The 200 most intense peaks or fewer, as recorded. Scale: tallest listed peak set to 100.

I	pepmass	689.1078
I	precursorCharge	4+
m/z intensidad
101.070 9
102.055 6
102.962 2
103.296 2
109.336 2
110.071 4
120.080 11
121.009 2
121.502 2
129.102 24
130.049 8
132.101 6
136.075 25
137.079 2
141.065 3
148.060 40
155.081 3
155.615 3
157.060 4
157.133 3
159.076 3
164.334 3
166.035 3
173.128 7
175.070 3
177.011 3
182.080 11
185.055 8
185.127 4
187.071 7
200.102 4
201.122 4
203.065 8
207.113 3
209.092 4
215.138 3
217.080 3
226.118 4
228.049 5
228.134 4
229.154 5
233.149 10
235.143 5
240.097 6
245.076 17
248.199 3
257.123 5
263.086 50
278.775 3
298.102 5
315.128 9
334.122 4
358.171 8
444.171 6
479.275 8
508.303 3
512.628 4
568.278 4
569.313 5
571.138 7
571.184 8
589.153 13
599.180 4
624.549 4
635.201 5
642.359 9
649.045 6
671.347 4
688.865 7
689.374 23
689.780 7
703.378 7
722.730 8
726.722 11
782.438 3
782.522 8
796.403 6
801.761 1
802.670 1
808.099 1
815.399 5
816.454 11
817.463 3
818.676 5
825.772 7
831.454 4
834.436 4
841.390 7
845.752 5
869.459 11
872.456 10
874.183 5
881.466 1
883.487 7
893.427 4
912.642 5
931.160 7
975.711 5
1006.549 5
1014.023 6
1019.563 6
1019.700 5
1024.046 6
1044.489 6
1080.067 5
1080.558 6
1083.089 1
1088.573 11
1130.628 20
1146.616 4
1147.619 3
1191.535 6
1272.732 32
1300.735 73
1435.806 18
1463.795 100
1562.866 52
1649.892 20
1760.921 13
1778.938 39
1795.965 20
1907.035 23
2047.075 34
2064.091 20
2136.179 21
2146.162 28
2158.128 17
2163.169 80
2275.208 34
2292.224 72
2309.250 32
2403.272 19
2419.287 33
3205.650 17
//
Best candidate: NKDIRKFLDGIYVSEKGTVQQADE
Confidence in the match: almost certain
Molecular formula: C120H193N33O41
Bond coverage: 13 of 23
Source protein: Large ribosomal subunit protein uL6 (RPL9, P32969)
Peak annotations:
ion	m/z
imm(Q)	101.07
imm(E)	102.06
imm(F)	120.08
y1-H2O	130.05
imm(Y)	136.08
imm(Y) isotope	137.08
int(GT-H2O)	141.07
y1	148.06
int(GT)	159.08
int(TV-CO)	173.13
int(AD)	187.07
int(QA)	200.10
int(TV)	201.12
int(SE)	217.08
b2-NH3	226.12
int(VQ)	228.13
y2-H2O	245.08
int(QQ)	257.12
y2	263.09
int(QAD)	315.13
y3	334.12
b3	358.17
y4-H2O	444.17
b8++	508.30
b11-NH3++	642.36
b14-H2O++	816.45
b23+++	869.46
b15-NH3++	881.47
b18-H2O++	1024.05
b9	1130.63
b20++	1146.62
y11	1191.54
a11	1272.73
b11	1300.74
a12	1435.81
b12	1463.80
b13	1562.87
b14	1649.89
b15-H2O	1760.92
b15	1778.94
b16	1907.04
b18-H2O	2047.08
b19-H2O	2146.16
b20-NH3	2275.21
b20	2292.22
b21-NH3	2403.27

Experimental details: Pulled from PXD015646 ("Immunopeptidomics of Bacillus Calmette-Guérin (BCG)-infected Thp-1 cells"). No enzymatic digestion preceded the measurement of these peptides. The spectra were recorded on Orbitrap Fusion Lumos.